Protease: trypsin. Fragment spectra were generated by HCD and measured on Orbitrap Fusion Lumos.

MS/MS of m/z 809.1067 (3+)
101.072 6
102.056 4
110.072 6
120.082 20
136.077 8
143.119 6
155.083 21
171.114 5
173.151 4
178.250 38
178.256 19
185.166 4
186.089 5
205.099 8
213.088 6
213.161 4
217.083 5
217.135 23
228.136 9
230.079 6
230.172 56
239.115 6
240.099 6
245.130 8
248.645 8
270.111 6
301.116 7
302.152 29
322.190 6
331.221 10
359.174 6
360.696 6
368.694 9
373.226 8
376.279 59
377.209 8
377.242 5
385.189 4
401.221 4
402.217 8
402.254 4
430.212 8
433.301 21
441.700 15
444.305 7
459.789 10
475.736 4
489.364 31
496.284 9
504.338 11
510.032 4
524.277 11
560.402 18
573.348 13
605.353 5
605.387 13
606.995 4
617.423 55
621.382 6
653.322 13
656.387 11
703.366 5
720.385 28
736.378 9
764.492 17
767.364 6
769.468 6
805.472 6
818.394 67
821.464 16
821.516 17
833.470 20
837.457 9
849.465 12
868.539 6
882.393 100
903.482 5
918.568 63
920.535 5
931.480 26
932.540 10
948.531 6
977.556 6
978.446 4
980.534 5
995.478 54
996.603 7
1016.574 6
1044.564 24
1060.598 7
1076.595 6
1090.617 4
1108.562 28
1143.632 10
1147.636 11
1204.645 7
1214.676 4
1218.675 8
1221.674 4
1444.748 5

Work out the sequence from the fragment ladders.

Neutral precursor mass: 2424.298 Da, from m/z 809.1067 at charge 3+.

Stepping through the y ions from the C-terminus, beginning from water plus a proton (19.018):
y1 376.279: +357.261 = K(+229.16)
y2 489.364: +113.085 = L/I
y3 560.402: +71.038 = A
y4 617.423: +57.021 = G
y5 764.492: +147.069 = F
y6 821.516: +57.024 = G
y7 918.568: +97.052 = P
y9 1090.617: +172.049 = a gap that may be D + G (this step gives no order)
y10 1147.636: +57.019 = G
y11 1218.675: +71.039 = A
MH+ - last y ion: 1206.63 = a gap, left open

Start at 1.007 (a proton) and follow the b series from the N-terminus:
b1 377.209: +376.202 = M(+15.99) with the terminal +229.16
b2 524.277: +147.068 = F
b3 653.322: +129.045 = E
b4 767.364: +114.042 = N
b5 882.393: +115.029 = D
b6 995.478: +113.085 = L/I
b7 1108.562: +113.084 = L/I

From b 1108.562, y 1218.675 and the neutral mass: 99.08 = V

Sequence with mass gaps: [+229.1629]-M[+15.9949]FENDLLVAG[172.049]PGFGALK[+229.1629]. L is written for L/I.

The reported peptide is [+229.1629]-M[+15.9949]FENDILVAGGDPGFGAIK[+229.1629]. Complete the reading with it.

172.049: GD, 172.048 by calculation
Calculated mass 2424.276 Da; observed 2424.298 Da.

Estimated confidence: 0.99
Peaks accounted for:
- Imm-E, 102.056
- Imm-F, 120.082
- internal-VA-CO, 143.119
- internal-PG, 155.083
- internal-VA, 171.114
- internal-LV-CO, 185.166
- internal-AGG, 186.089
- internal-GF, 205.099
- internal-DP, 213.088
- internal-LV, 213.161
- internal-VAG, 228.136
- internal-ND, 230.079
- intact tag, 230.172
- internal-GDP, 270.111
- internal-AGGD, 301.116
- internal-PGF, 302.152
- internal-PGFG, 359.174
- y1, 376.279
- b1, 377.209
- internal-PGFGA, 430.212
- y7^2, 459.789
- y2, 489.364
- a2, 496.284
- b2, 524.277
- y3, 560.402
- y4, 617.423
- b3, 653.322
- b4-CH4SO, 703.366
- y5, 764.492
- b4, 767.364
- b5-CH4SO, 818.394
- y15-NH3^2, 821.464
- y6, 821.516
- b5, 882.393
- y7, 918.568
- b6-CH4SO, 931.480
- b6-NH3, 978.446
- b6, 995.478
- y8-NH3, 1016.574
- b7-CH4SO, 1044.564
- y9, 1090.617
- b7, 1108.562
- b8-CH4SO, 1143.632
- y10, 1147.636
- b9-CH4SO, 1214.676
- y11, 1218.675